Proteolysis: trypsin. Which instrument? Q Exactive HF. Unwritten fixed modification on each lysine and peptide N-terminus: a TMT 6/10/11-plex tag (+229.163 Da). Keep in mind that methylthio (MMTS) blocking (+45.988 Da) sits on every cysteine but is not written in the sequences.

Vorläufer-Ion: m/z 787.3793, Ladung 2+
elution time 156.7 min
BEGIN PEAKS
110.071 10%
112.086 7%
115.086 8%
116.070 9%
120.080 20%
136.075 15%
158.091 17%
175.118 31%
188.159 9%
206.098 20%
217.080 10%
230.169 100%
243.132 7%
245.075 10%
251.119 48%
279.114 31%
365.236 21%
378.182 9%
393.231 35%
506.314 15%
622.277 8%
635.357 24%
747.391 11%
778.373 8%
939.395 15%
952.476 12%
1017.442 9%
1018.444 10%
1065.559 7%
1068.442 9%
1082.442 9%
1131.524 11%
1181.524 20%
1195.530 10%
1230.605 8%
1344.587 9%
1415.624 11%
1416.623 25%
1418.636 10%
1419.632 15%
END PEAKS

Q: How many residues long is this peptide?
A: Its length is 12 residues.

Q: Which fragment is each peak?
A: imm R-NH3 = 112.086 | imm Y = 136.075 | y1-NH3 = 158.091 | y1 = 175.118 | cleaved tag = 230.169 | a1 = 365.236 | b1 = 393.231 | b2 = 506.314 | y6 = 622.277 | b3 = 635.357 | precursor-H2O++ = 778.373 | y9 = 939.395 | b6 = 952.476 | b7 = 1065.559 | y10 = 1068.442 | y11 = 1181.524

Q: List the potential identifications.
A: YIETSELCGGAR (99%)

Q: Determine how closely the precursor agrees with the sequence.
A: The m/z should be 787.3812 in theory, so the error is -2.4 ppm.

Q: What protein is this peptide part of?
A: Dynamin-1-like protein (Dnm1l, Q8K1M6, Mus musculus), residues 354 to 365; number of other genes with the same peptide: 1.